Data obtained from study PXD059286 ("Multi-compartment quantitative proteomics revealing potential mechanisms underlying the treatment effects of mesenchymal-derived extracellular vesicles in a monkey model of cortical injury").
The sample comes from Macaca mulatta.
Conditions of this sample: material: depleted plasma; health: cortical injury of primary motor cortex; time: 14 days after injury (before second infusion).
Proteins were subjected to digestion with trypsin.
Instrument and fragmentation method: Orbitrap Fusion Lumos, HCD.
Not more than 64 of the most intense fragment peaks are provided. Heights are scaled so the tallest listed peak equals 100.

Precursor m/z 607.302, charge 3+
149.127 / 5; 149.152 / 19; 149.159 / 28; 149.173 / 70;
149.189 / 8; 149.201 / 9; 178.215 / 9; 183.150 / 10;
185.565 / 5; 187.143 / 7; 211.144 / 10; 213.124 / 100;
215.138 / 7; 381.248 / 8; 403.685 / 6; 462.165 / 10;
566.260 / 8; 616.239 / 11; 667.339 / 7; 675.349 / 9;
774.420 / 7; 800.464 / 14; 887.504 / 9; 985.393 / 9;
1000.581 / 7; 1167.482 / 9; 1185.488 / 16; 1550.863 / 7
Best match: TAEC[Carbamidomethyl]PGPAQDASPLVLPP
Match confidence: possible
Assigned peaks: [(213.12, "y2"), (1185.49, "b12"), (616.24, "b6"), (462.17, "b4"), (1167.48, "b12-H2O"), (566.26, "int PGPAQD")]